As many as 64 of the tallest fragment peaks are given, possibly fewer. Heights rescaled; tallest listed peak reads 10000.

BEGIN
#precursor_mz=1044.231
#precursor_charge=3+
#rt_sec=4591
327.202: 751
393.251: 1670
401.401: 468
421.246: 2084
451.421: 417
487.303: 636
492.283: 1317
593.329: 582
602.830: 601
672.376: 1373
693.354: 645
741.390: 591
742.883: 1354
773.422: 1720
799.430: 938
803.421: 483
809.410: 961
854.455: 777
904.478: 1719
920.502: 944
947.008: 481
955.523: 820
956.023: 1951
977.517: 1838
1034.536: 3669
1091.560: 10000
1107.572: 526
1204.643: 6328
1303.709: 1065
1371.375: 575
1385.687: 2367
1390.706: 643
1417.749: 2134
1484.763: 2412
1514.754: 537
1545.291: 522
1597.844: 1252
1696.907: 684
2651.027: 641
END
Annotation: 487.303 (y5) | 672.376 (y7 +GQ) | 773.422 (y8 +T) | 920.502 (y9 +F) | 977.517 (y10 +G) | 1034.536 (y11 +G) | 1091.560 (y12 +G) | 1204.643 (y13 +I) | 602.830 (y13++) | 1303.709 (y14 +V) | 1417.749 (y15 +N) | 421.246 (b4-NH3) | 492.283 (b5-NH3) | 593.329 (b6-NH3) | 809.410 (b8-NH3) | 1385.687 (b13-NH3) | 693.354 (b13-NH3++) | 1484.763 (b14-NH3) | 742.883 (b14-NH3++) | 1597.844 (b15-NH3) | 799.430 (b15-NH3++) | 1696.907 (b16-NH3) | 955.523 (b18-NH3++) | 327.202 (internal LVN)
Proposed peptide: QPLVATDTLGKYDVLVNVIGGGFTGQAGAIR
Certainty: fairly high, 90%
Modified residues: none | Formula: C140H228N38O43 | Calculated monoisotopic mass: 3129.6822 Da | Explained intensity: 79% | Bonds covered: 10 of 30 | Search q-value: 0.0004 | Protein match: Small ribosomal subunit protein uS9 (rpsI, B0MGX6) | Protein's organism: Anaerostipes caccae | Order taken from the database: Q1-V16, G25-Q26, A27-R31

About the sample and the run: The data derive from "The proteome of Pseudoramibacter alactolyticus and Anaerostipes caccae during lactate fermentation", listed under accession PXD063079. The study covers Anaerostipes caccae and Pseudoramibacter alactolyticus. Conditions of this sample: material: cells; time: mid-exponential phase. Digestion enzyme: trypsin. Instrument used: Q Exactive. Fragmentation used: HCD.